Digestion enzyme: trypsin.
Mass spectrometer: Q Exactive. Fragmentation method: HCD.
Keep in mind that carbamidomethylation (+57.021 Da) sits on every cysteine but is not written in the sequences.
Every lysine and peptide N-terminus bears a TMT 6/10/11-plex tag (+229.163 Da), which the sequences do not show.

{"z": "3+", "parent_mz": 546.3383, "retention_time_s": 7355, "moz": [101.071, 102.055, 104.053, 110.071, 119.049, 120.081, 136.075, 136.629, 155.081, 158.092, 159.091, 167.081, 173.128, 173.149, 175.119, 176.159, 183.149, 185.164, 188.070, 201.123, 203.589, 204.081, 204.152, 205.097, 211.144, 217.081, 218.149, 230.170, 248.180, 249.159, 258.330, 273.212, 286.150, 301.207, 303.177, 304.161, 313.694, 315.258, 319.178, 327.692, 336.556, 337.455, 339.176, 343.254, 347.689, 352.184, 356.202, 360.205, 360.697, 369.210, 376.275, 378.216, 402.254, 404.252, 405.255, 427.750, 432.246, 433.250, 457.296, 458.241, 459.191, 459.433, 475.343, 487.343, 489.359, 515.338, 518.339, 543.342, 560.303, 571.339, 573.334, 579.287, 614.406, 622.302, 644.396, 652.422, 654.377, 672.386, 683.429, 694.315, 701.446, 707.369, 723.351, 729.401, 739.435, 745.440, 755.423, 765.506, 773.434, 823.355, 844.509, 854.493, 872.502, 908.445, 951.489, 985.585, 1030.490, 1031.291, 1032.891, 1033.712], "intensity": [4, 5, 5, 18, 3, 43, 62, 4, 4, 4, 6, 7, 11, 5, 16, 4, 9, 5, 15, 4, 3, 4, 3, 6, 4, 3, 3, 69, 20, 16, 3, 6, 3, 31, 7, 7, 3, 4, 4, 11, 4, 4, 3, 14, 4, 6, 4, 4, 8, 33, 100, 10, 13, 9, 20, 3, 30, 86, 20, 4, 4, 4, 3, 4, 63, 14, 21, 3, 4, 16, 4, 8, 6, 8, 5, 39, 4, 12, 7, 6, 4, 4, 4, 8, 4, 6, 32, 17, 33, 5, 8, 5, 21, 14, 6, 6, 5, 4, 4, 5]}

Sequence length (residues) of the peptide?
Number of residues: 10.

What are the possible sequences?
{"LNNTTVLYLK": 0.99}

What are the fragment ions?
136.08  immonium Y
230.17  whole tag
315.26  a1
343.25  b1
376.28  y1
457.30  b2
489.36  y2
543.34  a3
571.34  b3
644.40  a4
652.42  y3
654.38  b4-H2O
672.39  b4
745.44  a5
755.42  b5-H2O
765.51  y4
773.43  b5
844.51  a6
854.49  b6-H2O
872.50  b6
985.59  b7
Further peaks fit a co-eluting peptide: ATIVSLEDFEQR [z=3] - y1 175.12, y2 303.18, b2 402.25, b3 515.34, y4 579.29, b4 614.41, y5 694.32, y6 823.36